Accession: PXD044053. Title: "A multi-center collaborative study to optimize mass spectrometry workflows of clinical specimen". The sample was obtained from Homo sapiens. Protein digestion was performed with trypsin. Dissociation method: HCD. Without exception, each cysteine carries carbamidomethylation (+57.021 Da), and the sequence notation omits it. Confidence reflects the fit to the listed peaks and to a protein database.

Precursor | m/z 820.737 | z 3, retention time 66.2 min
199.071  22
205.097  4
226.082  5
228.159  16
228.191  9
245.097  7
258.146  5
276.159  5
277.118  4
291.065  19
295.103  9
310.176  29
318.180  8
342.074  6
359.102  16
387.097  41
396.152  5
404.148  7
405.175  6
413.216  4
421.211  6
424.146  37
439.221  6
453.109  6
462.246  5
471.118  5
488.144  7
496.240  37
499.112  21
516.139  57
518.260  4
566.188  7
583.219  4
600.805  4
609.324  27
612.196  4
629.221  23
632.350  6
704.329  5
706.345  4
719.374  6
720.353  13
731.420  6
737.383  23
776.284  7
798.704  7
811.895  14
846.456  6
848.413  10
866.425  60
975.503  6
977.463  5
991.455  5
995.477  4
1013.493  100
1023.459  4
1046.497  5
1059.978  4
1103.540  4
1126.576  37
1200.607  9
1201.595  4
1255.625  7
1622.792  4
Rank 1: GFIYPM(+15.99)LPGGPGGPGAEDVAVWTR (prob. 0.90)
Modified residues: oxidation on M6 | Chemical formula: C113H166N28O32S | Theoretical neutral mass: 2459.1944 Da | Intensity explained: 9% | Protein's organism: Homo sapiens
Interpreted peaks: b2 = 205.097, b3 = 318.180, y3 = 462.246, y11++ = 600.805, y5 = 632.350, y14++ = 706.345, y6 = 731.420, y17++ = 811.895, y7 = 846.456, y8 = 975.503, y10 = 1103.540, y11 = 1200.607, y17 = 1622.792